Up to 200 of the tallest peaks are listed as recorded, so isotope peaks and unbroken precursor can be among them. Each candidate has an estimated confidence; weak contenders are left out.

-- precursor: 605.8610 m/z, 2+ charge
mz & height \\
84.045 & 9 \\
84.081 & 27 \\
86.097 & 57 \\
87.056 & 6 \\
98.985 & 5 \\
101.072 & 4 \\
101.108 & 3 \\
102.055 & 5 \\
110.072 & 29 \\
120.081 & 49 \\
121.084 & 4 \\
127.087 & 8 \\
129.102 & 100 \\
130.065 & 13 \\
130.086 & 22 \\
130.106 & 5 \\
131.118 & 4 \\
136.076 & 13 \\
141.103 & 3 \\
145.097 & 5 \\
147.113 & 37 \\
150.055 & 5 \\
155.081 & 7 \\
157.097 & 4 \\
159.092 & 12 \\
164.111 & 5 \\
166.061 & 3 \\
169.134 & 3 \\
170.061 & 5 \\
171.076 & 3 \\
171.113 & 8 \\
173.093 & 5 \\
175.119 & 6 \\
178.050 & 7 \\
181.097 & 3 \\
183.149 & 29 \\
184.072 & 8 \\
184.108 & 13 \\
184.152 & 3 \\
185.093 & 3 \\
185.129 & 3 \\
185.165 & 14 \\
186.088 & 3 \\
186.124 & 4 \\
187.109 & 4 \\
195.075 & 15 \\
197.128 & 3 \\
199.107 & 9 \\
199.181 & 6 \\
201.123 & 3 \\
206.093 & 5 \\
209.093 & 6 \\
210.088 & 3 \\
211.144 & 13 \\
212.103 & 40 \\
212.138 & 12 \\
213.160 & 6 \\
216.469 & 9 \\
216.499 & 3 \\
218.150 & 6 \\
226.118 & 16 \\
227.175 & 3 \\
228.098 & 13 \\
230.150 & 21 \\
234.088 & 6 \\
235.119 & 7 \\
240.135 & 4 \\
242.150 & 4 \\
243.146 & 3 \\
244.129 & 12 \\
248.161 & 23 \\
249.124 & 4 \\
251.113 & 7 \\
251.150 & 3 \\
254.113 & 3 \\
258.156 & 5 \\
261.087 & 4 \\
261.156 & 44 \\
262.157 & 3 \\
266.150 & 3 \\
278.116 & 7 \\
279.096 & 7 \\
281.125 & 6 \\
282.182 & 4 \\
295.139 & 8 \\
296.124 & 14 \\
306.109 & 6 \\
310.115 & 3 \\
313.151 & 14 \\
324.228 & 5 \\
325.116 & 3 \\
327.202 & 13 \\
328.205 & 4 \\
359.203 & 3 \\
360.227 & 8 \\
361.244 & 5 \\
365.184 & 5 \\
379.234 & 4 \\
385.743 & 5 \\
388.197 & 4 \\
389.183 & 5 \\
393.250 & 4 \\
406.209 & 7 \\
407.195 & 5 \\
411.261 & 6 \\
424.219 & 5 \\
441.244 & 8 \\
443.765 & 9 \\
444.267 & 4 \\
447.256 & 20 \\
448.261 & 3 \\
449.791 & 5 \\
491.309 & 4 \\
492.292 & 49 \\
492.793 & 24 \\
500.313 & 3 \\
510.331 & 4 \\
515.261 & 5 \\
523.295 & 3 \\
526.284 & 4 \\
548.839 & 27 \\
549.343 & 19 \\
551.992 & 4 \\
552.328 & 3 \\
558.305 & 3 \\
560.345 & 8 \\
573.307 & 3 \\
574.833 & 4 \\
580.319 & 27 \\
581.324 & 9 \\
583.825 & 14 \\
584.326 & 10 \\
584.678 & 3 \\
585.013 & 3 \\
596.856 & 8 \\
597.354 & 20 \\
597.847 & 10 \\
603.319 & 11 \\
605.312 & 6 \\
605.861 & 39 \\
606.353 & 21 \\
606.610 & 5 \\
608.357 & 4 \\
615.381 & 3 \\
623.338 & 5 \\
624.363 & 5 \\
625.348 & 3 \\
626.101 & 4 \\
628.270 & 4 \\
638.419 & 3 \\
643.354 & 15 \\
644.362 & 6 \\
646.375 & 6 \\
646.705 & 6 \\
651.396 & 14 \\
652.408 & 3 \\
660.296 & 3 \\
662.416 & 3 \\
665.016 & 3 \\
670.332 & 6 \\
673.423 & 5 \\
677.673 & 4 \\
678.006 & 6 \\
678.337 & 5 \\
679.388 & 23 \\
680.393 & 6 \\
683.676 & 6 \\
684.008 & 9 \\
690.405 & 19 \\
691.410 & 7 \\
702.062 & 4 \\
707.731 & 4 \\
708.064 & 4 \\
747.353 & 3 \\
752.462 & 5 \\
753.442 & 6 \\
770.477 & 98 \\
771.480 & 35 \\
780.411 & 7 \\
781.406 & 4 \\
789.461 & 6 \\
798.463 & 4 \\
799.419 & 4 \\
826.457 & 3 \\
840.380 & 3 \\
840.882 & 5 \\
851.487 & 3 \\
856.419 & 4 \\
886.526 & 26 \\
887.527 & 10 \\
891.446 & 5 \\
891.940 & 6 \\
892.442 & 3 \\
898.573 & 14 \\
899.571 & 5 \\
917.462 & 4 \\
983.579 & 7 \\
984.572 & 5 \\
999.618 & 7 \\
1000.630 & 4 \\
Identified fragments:
y1 +K 147.113
y2 +N 261.156
y3 +V 360.227
y4 +S 447.256
y5 +L 560.345
y6 +L 673.423
y7 +P 770.477
y7^2+ 385.743
y8 +K 898.573
y8^2+ 449.791
y9 +T 999.618
y9^2+ 500.313
y10^2+ +P 548.839
b2 +NP 212.103
b3 +T 313.151
b4 +K 441.244
y1-H2O 129.102
y1-NH3 130.086
y2-H2O 243.146
y2-NH3 244.129
y7-H2O 752.462
y9-H2O^2+ 491.309
b2-NH3 195.075
b3-H2O 295.139
b3-NH3 296.124
b4-NH3 424.219
a1 87.056
a2 184.108
precursor-H2O^2+ 596.856
precursor-NH3^2+ 597.354
precursor^2+ 605.861
int. PLL 324.228
int. PTK 327.202
int. PLLS 411.261
int. PLLSV 510.331
Imm-K-NH3 84.081
Imm-L/I 86.097
Imm-K 101.108
y1-H2O iso1 130.106
y2 iso1 262.157
int. PTK iso1 328.205
y4 iso1 448.261
y10^2+ iso1 549.343
y7 iso1 771.480
y8 iso1 899.571
y9 iso1 1000.630
Likeliest peptide: NPTKPLLSVNK
Assignment confidence: very strong
Molecular formula: C54H95N15O16; Monoisotopic mass: 1209.7081 Da; Share of listed intensity explained: 42%; Bonds covered: 10 of 10; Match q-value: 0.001; Source protein: Ataxin-2-like protein (Atxn2l, Q7TQH0); Position in protein: 670-680; Measured neutral mass: 1209.707 Da; Cleavage: one end was not made by the enzyme; Order not shown by the fragments: none

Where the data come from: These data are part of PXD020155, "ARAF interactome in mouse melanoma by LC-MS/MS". The biological material was derived from Mus musculus. For digestion, trypsin was used. The mass spectrometer used was Q Exactive HF-X, with HCD as the fragmentation method.